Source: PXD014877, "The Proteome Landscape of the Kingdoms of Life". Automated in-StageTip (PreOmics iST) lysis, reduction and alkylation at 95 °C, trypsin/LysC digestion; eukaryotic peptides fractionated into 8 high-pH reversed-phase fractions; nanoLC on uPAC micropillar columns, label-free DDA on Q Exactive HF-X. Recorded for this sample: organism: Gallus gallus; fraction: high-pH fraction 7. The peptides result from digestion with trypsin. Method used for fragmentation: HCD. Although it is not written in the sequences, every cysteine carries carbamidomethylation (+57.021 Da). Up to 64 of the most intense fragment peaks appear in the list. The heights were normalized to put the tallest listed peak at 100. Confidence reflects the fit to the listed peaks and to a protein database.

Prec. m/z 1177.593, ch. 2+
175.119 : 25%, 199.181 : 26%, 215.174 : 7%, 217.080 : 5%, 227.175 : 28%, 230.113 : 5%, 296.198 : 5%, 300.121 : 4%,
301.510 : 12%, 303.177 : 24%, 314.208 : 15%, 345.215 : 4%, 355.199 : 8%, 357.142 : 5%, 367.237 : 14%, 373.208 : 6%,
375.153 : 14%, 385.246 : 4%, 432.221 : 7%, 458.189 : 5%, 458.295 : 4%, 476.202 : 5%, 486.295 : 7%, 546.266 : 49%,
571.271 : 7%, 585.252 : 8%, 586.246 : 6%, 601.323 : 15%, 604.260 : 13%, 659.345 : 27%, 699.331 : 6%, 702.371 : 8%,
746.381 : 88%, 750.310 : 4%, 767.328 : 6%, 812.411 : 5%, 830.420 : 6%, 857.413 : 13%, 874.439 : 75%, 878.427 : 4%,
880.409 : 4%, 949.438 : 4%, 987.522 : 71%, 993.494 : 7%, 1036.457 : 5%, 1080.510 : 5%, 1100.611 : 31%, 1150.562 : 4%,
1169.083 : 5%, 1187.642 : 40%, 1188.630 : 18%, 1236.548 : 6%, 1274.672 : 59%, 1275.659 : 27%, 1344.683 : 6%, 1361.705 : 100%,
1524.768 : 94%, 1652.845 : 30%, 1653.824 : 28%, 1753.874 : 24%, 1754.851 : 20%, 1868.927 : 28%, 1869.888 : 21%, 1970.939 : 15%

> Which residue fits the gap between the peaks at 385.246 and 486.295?
Taking the difference yields 101.049, in agreement with threonine (T), residue mass 101.048.

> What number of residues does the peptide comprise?
21 amino acid residues.

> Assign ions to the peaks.
* 175.12 = y1
* 303.18 = y2
* 432.22 = y3
* 546.27 = y4
* 659.35 = y5
* 746.38 = y6
* 874.44 = y7
* 987.52 = y8
* 1100.61 = y9
* 1187.64 = y10
* 1274.67 = y11
* 1361.71 = y12
* 1524.77 = y13
* 1652.85 = y14
* 1753.87 = y15
* 1868.93 = y16
* 227.18 = b2
* 314.21 = b3
* 385.25 = b4
* 486.30 = b5
* 601.32 = b6
* 702.37 = b7
* 830.42 = b8
* 993.49 = b9
* 1080.51 = b10
* 857.41 = y7-NH3
* 1344.68 = y12-NH3
* 296.20 = b3-H2O
* 367.24 = b4-H2O
* 812.41 = b8-H2O
* 199.18 = a2
* 458.30 = a5
* 1169.08 = parent-NH3++
* 230.11 = internal-TQ
* 373.21 = internal-ISAT
* 375.15 = internal-SATD

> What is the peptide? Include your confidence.
LISATDTQYSSSLLQSLNEQR
Certainty: 0.99

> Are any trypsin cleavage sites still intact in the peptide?
No missed sites.

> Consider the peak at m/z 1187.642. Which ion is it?
mz=1187.642; ion=y10; description=the last 10 residues (SLLQSLNEQR), charge 1+

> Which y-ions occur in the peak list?
y1, y2, y3, y4, y5, y6, y7, y8, y9, y10, y11, y12, y13, y14, y15 and y16.

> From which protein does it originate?
Transcriptional regulator Kaiso (ZBTB33, A0A8V0YNX0, Gallus gallus), residues 92 to 112; number of other genes with the same peptide: 2.